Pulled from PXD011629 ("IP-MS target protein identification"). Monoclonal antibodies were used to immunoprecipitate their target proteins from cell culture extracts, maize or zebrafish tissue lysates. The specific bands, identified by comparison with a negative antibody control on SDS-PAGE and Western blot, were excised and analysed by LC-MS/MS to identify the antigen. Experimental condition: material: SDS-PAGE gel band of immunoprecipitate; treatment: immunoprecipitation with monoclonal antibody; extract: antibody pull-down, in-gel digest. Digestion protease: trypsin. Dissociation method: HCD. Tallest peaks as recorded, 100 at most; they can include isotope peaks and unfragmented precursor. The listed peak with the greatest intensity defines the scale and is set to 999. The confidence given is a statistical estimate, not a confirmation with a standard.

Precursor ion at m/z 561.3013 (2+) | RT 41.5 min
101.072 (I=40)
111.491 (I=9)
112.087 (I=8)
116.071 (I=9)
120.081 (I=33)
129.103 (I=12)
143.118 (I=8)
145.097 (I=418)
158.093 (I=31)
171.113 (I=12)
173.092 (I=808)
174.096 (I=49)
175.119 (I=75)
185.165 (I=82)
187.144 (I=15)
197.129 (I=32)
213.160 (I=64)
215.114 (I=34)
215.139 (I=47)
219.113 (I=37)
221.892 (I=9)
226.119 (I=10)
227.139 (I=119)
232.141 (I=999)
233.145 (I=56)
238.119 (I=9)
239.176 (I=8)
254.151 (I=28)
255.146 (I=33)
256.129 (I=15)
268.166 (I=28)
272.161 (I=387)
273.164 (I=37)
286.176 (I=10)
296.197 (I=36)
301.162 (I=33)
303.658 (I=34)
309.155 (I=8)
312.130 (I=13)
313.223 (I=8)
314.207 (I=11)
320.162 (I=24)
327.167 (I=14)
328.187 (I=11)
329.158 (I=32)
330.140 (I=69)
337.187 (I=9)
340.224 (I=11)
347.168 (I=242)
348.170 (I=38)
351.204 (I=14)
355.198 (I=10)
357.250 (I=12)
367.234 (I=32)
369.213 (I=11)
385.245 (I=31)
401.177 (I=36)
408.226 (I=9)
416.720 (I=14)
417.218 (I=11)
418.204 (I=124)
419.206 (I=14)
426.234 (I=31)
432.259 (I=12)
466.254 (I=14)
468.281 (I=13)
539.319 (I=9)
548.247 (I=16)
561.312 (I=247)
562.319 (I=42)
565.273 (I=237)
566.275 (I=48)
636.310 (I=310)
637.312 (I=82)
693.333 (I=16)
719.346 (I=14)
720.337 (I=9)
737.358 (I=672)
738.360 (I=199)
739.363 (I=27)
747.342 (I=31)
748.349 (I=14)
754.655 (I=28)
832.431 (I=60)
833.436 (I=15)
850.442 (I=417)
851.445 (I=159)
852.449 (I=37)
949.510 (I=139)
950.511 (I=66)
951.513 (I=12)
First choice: ITGKEVFDGR 0.95
Calculated monoisotopic mass: 1120.5877 Da; Intensity explained: 39%; Cleavages seen: 5 of 9; Measured neutral mass: 1120.588 Da; Order taken from the database: I1-T2, K4-F7
Assigned peaks: y2 = 232.141, y7 = 850.442, b3 = 272.161, y3 = 347.168, y7 isotope = 851.445, y1 = 175.119, y3-NH3 = 330.140, y7-H2O = 832.431, y2 isotope = 233.145, b2 = 215.139, y3 isotope = 348.170, y7 2nd isotope = 852.449, b3 isotope = 273.164, y2-NH3 = 215.114, immonium F = 120.081, b2-H2O = 197.129, y3-H2O = 329.158, y1-NH3 = 158.093, b3-H2O = 254.151, a2 = 187.144, y7-H2O isotope = 833.436, y7-H2O 2+ = 416.720, y7-H2O 2+ isotope = 417.218, immonium R-NH3 = 112.087